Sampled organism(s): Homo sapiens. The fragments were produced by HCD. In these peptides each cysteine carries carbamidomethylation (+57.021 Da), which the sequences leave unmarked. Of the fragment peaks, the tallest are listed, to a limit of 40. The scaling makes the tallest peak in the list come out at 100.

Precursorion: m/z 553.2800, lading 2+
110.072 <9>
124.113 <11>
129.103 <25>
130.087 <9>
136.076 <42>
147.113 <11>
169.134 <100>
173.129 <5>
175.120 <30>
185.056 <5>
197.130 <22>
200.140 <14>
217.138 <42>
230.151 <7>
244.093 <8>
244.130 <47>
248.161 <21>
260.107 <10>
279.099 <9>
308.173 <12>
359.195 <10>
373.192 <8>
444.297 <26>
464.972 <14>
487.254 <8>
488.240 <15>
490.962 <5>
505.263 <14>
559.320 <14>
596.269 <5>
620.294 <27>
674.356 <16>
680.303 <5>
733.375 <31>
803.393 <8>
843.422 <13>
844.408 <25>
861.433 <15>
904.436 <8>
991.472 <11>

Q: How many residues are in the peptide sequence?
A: A total of 9 residues.

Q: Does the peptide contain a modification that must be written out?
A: No, none to report.

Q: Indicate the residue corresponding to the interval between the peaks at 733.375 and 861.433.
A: The gap is 128.058, which matches glutamine (Q), residue mass 128.059.

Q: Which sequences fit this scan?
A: LMQIDQETK
Est. probability: 90%

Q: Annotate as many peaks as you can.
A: y1+ +K = 147.11; y2+ +T = 248.16; y4+ +QE = 505.26; y5+ +D = 620.29; y6+ +I = 733.38; y7+ +Q = 861.43; b3+ +LMQ = 373.19; y1-H2O+ = 129.10; y1-NH3+ = 130.09; y2-H2O+ = 230.15; y3-H2O+ = 359.20; y4-H2O+ = 487.25; y4-NH3+ = 488.24; y4-H2O++ = 244.13; y7-H2O+ = 843.42; y7-NH3+ = 844.41; a2+ = 217.14; internal-DQ = 244.09; internal-MQ = 260.11

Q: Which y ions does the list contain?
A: y1, y2, y4, y5, y6 and y7.

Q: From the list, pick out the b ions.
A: b3.